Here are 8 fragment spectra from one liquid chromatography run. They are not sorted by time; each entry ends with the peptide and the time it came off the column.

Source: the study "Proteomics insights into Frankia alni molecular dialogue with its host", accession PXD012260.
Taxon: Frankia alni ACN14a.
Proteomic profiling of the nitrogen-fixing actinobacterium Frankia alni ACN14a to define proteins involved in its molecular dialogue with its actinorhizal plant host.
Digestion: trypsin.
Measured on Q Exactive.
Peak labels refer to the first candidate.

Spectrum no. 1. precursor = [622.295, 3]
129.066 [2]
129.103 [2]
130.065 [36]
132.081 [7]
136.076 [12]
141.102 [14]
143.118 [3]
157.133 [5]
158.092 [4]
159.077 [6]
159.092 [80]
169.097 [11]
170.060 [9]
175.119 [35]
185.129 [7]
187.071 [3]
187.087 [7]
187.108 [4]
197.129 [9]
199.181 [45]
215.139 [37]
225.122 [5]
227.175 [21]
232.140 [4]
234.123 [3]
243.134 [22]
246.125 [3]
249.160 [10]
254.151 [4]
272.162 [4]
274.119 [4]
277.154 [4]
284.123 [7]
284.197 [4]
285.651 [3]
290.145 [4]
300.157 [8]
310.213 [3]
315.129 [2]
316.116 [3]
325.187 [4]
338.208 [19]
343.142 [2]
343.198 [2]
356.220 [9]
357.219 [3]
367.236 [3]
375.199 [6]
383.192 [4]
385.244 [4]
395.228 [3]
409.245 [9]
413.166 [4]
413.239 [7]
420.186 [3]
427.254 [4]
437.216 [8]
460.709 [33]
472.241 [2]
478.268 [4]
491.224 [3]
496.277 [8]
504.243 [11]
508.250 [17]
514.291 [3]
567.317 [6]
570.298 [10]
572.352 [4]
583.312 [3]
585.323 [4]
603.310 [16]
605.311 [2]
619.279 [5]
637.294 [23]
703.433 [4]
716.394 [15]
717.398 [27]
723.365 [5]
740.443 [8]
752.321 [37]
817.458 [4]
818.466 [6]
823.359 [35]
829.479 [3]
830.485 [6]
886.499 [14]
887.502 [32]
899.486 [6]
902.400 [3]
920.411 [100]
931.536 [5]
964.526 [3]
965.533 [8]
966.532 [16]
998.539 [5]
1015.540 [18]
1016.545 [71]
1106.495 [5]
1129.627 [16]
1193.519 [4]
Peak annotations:
141.10 int(PA-CO)
157.13 int(LA-CO)
158.09 y1-NH3
159.08 int(AS)
159.09 imm. W
169.10 int(PA)
175.12 y1
185.13 int(LA)
187.07 int(AD)
199.18 int(IL-CO)
215.14 a2
225.12 b2-H2O
227.18 int(IL)
243.13 b2
246.13 int(SW-CO)
254.15 int(LAS-H2O)
272.16 int(LAS)
274.12 int(SW)
284.12 int(PAD)
290.15 y2
316.12 int(ADE)
338.21 b3-H2O
343.20 int(LASA)
356.22 b3
385.24 int(ILAS)
409.25 b4-H2O
413.17 int(PADE)
420.19 y3-NH3
427.25 b4
437.22 y3
460.71 y8 2+
491.22 y4-NH3
496.28 b5-H2O
508.25 y4
514.29 b5
567.32 b6-H2O
585.32 b6
619.28 y5-H2O
637.29 y5
752.32 y6
823.36 y7
902.40 y8-H2O
920.41 y8
1106.50 y9
1193.52 y10
Ranking:
1) EILASASSWPADEAFDR [almost certain, 99%]
Elution time: 53.8 minutes

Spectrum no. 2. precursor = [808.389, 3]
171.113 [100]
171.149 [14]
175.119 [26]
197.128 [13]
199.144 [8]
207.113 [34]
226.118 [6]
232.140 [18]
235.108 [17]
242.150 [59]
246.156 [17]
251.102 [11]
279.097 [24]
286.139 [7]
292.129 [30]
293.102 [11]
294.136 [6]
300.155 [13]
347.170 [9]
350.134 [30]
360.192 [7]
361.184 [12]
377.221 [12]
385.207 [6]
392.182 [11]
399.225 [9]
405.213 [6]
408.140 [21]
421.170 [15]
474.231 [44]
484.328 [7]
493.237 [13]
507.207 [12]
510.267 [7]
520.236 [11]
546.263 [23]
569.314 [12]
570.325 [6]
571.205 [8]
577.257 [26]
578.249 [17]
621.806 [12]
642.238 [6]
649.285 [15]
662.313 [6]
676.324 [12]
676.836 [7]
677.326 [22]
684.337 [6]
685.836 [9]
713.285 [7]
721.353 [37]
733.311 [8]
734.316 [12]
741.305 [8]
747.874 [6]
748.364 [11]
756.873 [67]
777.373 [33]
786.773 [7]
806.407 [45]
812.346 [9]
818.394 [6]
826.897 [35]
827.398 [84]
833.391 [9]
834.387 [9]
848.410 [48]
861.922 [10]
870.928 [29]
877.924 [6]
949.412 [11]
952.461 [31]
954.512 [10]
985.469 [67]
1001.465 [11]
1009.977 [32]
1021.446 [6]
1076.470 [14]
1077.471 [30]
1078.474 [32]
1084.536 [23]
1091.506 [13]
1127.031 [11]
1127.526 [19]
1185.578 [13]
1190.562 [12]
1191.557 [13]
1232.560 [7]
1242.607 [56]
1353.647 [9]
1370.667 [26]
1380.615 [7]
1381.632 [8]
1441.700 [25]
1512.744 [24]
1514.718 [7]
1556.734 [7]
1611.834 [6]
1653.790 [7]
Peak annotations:
171.11 b2
175.12 y1
207.11 int(AY-CO)
232.14 y2
235.11 int(AY)
242.15 b3
251.10 int(YD-CO)
279.10 int(YD)
300.16 int(EVA)
350.13 int(AYD)
361.18 y3
377.22 a4
392.18 int(YEV)
405.21 b4
408.14 int(DYE)
421.17 int(AAYD)
493.24 y9 2+
507.21 int(DYEV)
520.24 b5
571.21 int(YDYE)
577.26 y5
621.81 y12 2+
676.32 y6
676.84 y13-H2O 2+
677.33 y13-NH3 2+
685.84 y13 2+
721.35 y14 2+
747.87 y15-H2O 2+
748.36 y15-NH3 2+
756.87 y15 2+
777.37 y7
806.41 y16 2+
812.35 b7
848.41 y8
861.92 y17-H2O 2+
870.93 y17 2+
952.46 y18 2+
985.47 y9
1001.47 y19-NH3 2+
1009.98 y19 2+
1084.54 y10
1091.51 y20 2+
1127.03 y21 2+
1127.53 y21 2+ 13C
1185.58 y11
1242.61 y12
1353.65 y13-NH3
1370.67 y13
1441.70 y14
1512.74 y15
Ranking:
1) VAAYDYEVAAQGTVHATVSEEGR [almost certain, 99%]
Elution time: 41.6 minutes

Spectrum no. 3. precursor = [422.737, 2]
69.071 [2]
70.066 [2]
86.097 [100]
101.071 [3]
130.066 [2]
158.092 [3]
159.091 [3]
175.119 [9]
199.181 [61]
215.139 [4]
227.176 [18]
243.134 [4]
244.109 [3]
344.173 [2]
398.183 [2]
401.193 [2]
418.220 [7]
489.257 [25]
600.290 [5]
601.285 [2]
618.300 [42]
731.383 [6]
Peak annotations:
86.10 imm. L/I
158.09 y1-NH3
159.09 imm. W
175.12 y1
199.18 a2
215.14 int(LE-CO)
227.18 b2
243.13 int(LE)
244.11 int(GW)
344.17 y2-NH3
401.19 y3-NH3
418.22 y3
489.26 y4
600.29 y5-H2O
618.30 y5
731.38 y6
Ranking:
1) ILEAGWR [almost certain, 99%]
Elution time: 35.4 minutes

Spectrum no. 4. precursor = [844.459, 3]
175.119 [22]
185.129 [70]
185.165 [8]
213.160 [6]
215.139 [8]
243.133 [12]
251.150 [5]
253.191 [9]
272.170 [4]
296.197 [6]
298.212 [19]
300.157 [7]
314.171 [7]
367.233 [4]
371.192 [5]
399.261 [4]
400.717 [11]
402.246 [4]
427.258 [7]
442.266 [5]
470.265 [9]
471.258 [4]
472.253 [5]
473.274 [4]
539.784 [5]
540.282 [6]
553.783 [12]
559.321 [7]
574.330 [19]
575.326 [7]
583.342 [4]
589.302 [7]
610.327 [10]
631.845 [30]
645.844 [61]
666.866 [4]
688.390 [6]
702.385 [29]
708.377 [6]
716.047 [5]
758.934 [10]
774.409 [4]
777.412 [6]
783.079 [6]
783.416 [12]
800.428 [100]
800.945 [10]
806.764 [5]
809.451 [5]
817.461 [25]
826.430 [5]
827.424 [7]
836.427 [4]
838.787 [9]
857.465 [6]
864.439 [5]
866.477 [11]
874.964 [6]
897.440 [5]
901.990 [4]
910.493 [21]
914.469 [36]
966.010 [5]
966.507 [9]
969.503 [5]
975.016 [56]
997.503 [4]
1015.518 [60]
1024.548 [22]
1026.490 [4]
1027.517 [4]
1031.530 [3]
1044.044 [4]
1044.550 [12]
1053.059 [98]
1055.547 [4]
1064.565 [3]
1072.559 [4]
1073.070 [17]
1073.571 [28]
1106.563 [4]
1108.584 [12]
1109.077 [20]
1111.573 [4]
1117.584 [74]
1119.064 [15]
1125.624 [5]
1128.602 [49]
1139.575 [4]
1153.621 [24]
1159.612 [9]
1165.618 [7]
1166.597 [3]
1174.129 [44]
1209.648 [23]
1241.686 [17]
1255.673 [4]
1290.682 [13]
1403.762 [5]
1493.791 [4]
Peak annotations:
175.12 y1
185.13 b2
215.14 int(LT)
243.13 int(LE)
251.15 int(HI)
298.21 b3
300.16 int(LEG)
314.17 int(ALE)
371.19 int(ALEG)
399.26 a4
400.72 y8 2+
402.25 y4
427.26 b4
442.27 int(ILTN)
574.33 y6
583.34 b6
645.84 b12 2+
702.39 b13 2+
758.93 b14 2+
783.08 y22 3+
783.42 y22 3+ 13C
800.43 y8
800.95 b15-NH3 2+
806.76 y23 3+
809.45 b15 2+
817.46 y15 2+
838.79 p-NH3 3+
857.47 b16-H2O 2+
866.48 b16 2+
897.44 y9-NH3
910.49 y17 2+
914.47 y9
966.01 y18-H2O 2+
966.51 y18-NH3 2+
975.02 y18 2+
997.50 y10-H2O
1015.52 y10
1024.55 y19 2+
1044.55 y20-NH3 2+
1053.06 y20 2+
1108.58 y21-H2O 2+
1109.08 y21-NH3 2+
1111.57 y11-NH3
1117.58 y21 2+
1125.62 a11
1128.60 y11
1153.62 b11
1165.62 y22-NH3 2+
1174.13 y22 2+
1209.65 y23 2+
1241.69 y12
1290.68 b12
1403.76 b13
Ranking:
1) IALEGVEADRVHILTNPETAAGVR [almost certain, 99%]
Elution time: 45.9 minutes

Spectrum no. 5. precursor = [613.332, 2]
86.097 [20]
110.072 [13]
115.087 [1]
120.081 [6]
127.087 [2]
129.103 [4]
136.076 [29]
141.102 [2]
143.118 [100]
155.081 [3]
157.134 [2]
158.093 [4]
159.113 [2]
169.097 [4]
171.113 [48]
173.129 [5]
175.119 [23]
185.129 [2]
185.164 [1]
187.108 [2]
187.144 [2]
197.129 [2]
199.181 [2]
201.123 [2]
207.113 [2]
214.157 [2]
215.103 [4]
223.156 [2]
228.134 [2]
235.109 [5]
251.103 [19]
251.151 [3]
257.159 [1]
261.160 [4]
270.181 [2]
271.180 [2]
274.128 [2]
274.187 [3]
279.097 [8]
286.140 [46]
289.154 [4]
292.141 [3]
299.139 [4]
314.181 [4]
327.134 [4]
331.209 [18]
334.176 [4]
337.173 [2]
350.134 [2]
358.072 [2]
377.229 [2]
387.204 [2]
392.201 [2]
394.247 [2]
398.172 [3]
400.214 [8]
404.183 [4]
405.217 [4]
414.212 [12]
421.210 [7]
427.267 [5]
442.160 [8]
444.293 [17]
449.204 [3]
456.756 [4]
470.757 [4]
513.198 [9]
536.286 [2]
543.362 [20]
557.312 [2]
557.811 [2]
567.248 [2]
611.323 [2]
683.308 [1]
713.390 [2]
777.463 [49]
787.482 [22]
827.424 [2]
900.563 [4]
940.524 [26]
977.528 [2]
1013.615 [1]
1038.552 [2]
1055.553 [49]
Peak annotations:
86.10 imm. L/I
136.08 imm. Y
143.12 a2
158.09 y1-NH3
171.11 b2
175.12 y1
187.11 int(VD-CO)
207.11 int(YA-CO)
215.10 int(VD)
235.11 int(YA)
251.10 int(DY-CO)
257.16 y2-NH3
270.18 int(VLG)
274.19 y2
279.10 int(DY)
286.14 b3
299.14 int(YY-CO)
314.18 y3-NH3
327.13 int(YY)
331.21 y3
334.18 int(YAV)
398.17 int(YYA)
421.21 a4
427.27 y4-NH3
442.16 int(DYY)
444.29 y4
449.20 b4
513.20 int(DYYA)
543.36 y5
683.31 b6
777.46 y7
940.52 y8
1055.55 y9
Ranking:
1) AVDYYAVLGVR [almost certain, 99%]
Elution time: 52.9 minutes

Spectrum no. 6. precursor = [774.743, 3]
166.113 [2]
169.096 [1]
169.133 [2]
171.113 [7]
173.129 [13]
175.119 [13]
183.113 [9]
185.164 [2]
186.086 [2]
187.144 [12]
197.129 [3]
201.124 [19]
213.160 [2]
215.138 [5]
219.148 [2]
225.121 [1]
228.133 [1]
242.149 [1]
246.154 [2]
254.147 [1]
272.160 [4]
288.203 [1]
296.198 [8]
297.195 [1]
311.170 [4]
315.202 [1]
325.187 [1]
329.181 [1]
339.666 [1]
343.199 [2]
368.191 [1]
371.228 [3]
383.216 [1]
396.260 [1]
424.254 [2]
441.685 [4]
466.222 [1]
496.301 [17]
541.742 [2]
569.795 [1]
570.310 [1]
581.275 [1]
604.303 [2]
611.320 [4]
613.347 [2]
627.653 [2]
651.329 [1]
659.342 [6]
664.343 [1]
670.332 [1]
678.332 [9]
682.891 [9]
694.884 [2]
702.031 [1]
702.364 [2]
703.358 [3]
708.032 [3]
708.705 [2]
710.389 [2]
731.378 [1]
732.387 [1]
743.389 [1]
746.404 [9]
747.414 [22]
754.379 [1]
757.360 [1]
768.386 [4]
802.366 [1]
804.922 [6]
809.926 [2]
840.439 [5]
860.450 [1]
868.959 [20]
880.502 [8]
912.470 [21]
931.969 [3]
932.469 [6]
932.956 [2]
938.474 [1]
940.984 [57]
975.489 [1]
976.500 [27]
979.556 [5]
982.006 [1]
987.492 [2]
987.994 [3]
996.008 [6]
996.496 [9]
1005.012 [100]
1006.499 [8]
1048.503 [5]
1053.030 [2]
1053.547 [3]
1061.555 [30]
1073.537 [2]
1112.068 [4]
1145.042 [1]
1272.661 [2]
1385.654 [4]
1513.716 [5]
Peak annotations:
171.11 int(IG)
173.13 a2
175.12 y1
183.11 b2-H2O
185.16 int(LV-CO)
186.09 int(GAG)
187.14 int(TI-CO)
197.13 int(TI-H2O)
201.12 b2
213.16 int(LV)
215.14 int(TI)
228.13 int(AVG)
242.15 int(IGA)
246.15 y2
272.16 int(TIG)
296.20 b3-H2O
329.18 int(TAVG)
343.20 int(TIGA)
371.23 b4
383.22 y3
424.25 b5-H2O
496.30 y4
611.32 y5
682.89 y13 2+
710.39 y6
747.41 y14 2+
804.92 y15 2+
840.44 y16 2+
860.45 y17-NH3 2+
868.96 y17 2+
880.50 y8
912.47 y18 2+
931.97 y19-H2O 2+
932.47 y19-NH3 2+
940.98 y19 2+
976.50 y20 2+
979.56 y9
996.01 y21-H2O 2+
996.50 y21-NH3 2+
1005.01 y21 2+
1053.03 y22-NH3 2+
1061.56 y22 2+
1112.07 y23 2+
Ranking:
1) VTIGAGSGADEGRTAVGLVDLHAR [almost certain, 99%]
Elution time: 40.5 minutes

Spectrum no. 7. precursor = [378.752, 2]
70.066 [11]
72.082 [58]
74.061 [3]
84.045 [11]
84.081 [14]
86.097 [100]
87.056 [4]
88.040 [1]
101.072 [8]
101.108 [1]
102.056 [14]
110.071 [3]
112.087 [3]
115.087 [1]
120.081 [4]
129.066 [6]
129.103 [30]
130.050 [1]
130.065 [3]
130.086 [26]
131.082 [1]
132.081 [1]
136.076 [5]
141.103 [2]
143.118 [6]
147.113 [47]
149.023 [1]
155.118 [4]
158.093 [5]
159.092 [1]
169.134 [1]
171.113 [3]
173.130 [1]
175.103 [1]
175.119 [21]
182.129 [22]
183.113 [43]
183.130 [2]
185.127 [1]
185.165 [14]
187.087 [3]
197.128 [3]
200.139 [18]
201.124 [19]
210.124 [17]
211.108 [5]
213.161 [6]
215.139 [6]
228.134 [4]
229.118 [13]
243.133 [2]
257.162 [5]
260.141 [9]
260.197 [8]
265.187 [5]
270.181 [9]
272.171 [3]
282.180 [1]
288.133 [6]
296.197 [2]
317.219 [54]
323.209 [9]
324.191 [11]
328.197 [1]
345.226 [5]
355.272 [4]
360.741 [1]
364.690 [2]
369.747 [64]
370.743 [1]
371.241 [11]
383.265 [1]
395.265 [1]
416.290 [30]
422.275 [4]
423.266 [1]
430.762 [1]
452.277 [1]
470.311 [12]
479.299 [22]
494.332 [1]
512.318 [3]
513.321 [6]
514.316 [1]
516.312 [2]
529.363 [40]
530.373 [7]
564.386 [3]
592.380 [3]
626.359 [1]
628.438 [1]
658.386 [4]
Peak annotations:
72.08 imm. V
84.05 imm. Q-NH3
84.08 imm. K-NH3
86.10 imm. L/I
101.07 a1
101.11 imm. K
129.10 y1-H2O
130.09 y1-NH3
143.12 int(GL-CO)
147.11 y1
171.11 int(GL)
185.17 int(VL-CO)
200.14 a2
210.12 b2-H2O
211.11 b2-NH3
213.16 int(VL)
228.13 b2
260.20 y2
265.19 y5 2+
270.18 int(LVG)
317.22 y3
323.21 b3-H2O
324.19 b3-NH3
369.75 p-H2O 2+
383.27 int(LVGL)
416.29 y4
422.28 b4-H2O
423.27 b4-NH3
479.30 b5-H2O
529.36 y5
592.38 b6-H2O
628.44 y6
Ranking:
1) QVLVGLK [almost certain, 99%]
Elution time: 33.0 minutes

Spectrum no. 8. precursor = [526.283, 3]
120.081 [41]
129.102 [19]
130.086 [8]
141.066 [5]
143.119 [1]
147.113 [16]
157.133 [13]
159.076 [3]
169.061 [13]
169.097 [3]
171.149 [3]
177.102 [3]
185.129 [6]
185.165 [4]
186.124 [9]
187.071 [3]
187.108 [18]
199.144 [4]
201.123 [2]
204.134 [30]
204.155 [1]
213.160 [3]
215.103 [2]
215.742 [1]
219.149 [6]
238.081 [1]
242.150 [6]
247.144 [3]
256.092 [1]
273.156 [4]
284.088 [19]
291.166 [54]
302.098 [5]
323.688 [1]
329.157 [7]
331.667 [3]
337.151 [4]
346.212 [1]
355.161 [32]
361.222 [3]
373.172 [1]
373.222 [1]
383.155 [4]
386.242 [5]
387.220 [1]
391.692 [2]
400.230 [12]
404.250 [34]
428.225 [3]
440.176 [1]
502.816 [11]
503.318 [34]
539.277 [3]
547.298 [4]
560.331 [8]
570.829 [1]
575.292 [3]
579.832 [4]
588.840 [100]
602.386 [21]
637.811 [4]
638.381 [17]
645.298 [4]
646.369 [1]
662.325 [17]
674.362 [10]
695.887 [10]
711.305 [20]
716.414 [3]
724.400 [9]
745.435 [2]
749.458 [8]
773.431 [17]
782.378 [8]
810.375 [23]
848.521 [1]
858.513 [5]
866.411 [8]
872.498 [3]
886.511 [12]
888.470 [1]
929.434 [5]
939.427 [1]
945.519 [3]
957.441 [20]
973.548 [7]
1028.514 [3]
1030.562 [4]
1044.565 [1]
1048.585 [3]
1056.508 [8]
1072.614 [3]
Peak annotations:
120.08 imm. F
129.10 y1-H2O
130.09 y1-NH3
147.11 y1
159.08 a2
169.06 b2-H2O
171.15 int(VV-CO)
185.17 int(VL-CO)
186.12 y2-H2O
187.07 b2
187.11 y2-NH3
199.14 int(VV)
201.12 int(LS)
204.13 y2
213.16 int(VL)
215.10 int(DV)
219.15 int(VF-CO)
247.14 int(VF)
273.16 y3-H2O
284.09 b3-H2O
291.17 y3
302.10 b3
329.16 int(GDR)
346.21 int(VFV)
383.16 b4-H2O
386.24 y4-H2O
387.22 y4-NH3
404.25 y4
428.23 int(VGDR)
440.18 b5-H2O
502.82 y9 2+
503.32 y5
560.33 y10 2+
579.83 y11-H2O 2+
588.84 y11 2+
602.39 y6
638.38 y12 2+
695.89 y13 2+
711.31 b7-H2O
724.40 y14 2+
749.46 y7
810.38 b8-H2O
848.52 y8
957.44 b9-H2O
1056.51 b10-H2O
Ranking:
1) EGDVGDRVFVVLSGK [almost certain, 99%]
Elution time: 49.0 minutes